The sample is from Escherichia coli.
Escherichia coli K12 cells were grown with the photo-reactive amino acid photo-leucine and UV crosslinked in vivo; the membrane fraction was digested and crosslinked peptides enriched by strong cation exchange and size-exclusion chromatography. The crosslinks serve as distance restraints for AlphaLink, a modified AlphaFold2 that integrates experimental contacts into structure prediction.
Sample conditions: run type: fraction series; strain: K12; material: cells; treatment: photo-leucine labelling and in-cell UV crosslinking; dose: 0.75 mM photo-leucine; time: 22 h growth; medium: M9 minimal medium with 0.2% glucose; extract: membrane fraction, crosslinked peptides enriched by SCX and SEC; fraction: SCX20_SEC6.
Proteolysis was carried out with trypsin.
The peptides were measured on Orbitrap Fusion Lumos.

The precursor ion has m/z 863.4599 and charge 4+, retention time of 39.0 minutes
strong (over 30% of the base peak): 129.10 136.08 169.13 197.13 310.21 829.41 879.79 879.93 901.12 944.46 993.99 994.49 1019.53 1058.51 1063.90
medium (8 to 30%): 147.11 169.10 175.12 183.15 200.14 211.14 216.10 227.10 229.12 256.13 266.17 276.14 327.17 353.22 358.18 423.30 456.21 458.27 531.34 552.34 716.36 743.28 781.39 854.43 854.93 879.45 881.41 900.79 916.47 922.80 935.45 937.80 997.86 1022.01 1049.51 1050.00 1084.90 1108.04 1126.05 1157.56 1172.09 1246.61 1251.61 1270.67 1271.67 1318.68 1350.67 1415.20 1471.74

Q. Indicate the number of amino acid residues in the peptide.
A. Residue count: 31.

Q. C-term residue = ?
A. R (arginine).

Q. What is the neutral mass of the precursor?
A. 3449.810 Da [(m/z − 1.00728) × 4].

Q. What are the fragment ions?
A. y1 175.12, b2 200.14, y4++ 266.17, internal PVL 310.21, internal PIM[+15.9949] 358.18, internal PVLL 423.30, y8++ 458.27, y4 531.34, internal PVLLE 552.34, y13++ 716.36, y15++ 829.41, y16++ 879.93, y24+++ 900.79, y24+++ M+1 901.12, y17-H2O++ 935.45, y17++ 944.46, y18++ 993.99, y18++ M+1 994.49, y19-H2O++ 1049.51, y19-NH3++ 1050.00, y19++ 1058.51, y20++ 1108.04, y21++ 1172.09, y24-CH4SO++ 1318.68, y24++ 1350.67, y25++ 1415.20, y26++ 1471.74

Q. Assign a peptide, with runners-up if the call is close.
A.
* AKPVLLEPIM[+15.9949]KVEVETPEENTGDVIGDLSRR (confidence 99%)

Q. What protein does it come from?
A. Elongation factor G (fusA, P0A6N0), residues 608 to 638.